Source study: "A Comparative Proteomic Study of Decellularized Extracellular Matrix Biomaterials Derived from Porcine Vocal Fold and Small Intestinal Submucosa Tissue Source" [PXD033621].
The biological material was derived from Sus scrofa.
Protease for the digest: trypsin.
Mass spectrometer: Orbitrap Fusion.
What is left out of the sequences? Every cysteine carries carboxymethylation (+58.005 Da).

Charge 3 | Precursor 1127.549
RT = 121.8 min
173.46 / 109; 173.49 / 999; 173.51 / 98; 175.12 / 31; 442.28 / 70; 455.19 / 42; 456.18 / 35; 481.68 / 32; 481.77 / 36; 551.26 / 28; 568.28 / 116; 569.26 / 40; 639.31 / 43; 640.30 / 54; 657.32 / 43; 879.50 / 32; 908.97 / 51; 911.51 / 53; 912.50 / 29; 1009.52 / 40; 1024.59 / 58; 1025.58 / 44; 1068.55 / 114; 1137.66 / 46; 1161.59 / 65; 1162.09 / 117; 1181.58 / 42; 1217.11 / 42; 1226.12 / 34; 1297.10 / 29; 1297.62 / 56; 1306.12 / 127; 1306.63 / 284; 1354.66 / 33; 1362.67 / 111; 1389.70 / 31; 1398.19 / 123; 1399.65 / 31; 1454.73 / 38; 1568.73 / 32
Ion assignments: 175.12 -> y1 | 442.28 -> y4 | 911.51 -> y8 | 1024.59 -> y9 | 1137.66 -> y10 | 1068.55 -> y19++ | 1161.59 -> y20++ | 1306.12 -> y22++ | 1362.67 -> y23++ | 1398.19 -> y24++ | 1454.73 -> y25++ | 657.32 -> b7 | 1217.11 -> y21-NH3++ | 1297.62 -> y22-NH3++ | 455.19 -> b5-H2O | 568.28 -> b6-H2O | 569.26 -> b6-NH3 | 639.31 -> b7-H2O | 640.30 -> b7-NH3 | 1162.09 -> y20++ 13C | 1306.63 -> y22++ 13C
Call: ETGANLAICQWGFDDEANHLLLQNNLPAVR, 90%
Mods: only the fixed ones
Molecular formula: C147H226N42O48S
Calculated monoisotopic mass: 3379.6255 Da
Explained intensity: 49%
Bond coverage: 11 of 29
Precursor neutral mass: 3379.625 Da
Order taken from the database: E1-N5, C9-Q10, G12-L20, Q23-L26, P27-V29